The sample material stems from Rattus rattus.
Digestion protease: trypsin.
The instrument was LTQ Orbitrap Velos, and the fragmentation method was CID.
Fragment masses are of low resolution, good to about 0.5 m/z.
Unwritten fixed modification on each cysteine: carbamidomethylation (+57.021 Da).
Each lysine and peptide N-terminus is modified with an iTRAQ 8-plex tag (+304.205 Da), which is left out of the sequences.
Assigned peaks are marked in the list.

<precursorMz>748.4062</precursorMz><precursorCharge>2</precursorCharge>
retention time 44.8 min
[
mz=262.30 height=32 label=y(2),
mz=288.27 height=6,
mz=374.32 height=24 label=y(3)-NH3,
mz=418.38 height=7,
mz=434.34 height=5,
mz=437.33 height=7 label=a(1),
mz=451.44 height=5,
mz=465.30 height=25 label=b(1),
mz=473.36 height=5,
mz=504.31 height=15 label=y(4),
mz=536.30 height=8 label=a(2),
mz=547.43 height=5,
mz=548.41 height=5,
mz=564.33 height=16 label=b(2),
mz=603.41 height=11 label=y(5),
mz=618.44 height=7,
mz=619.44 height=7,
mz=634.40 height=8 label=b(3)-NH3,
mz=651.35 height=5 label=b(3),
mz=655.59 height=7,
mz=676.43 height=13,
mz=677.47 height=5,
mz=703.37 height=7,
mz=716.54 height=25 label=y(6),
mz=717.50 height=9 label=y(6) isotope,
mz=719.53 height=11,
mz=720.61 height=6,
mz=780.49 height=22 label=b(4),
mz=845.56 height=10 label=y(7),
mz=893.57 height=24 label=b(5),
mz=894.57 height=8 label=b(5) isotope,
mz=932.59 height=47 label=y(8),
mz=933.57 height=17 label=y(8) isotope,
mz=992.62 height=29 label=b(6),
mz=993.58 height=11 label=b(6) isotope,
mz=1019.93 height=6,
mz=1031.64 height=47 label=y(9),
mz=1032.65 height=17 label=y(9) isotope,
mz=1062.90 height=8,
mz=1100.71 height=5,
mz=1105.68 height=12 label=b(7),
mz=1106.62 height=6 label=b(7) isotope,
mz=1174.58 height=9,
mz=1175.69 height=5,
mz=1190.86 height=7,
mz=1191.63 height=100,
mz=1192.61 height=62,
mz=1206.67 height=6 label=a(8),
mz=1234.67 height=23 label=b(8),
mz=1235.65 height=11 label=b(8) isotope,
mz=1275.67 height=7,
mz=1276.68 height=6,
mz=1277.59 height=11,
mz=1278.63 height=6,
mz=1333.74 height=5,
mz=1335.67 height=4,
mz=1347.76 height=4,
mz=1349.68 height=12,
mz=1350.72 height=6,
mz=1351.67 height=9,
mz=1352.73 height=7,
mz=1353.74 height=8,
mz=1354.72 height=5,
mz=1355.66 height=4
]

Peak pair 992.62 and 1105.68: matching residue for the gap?
The difference is 113.06, which corresponds to leucine or isoleucine (L/I), residue mass 113.08.

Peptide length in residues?
It contains 10 residues.

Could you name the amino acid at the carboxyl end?
Arginine (R).

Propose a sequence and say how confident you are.
CVSELVIESR
Conf.: 0.99

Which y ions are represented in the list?
y2, y4, y5, y6, y7, y8 and y9.

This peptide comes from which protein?
Nuclear pore complex protein Nup93 (Nup93, Q66HC5, Rattus norvegicus), residues 569 to 578.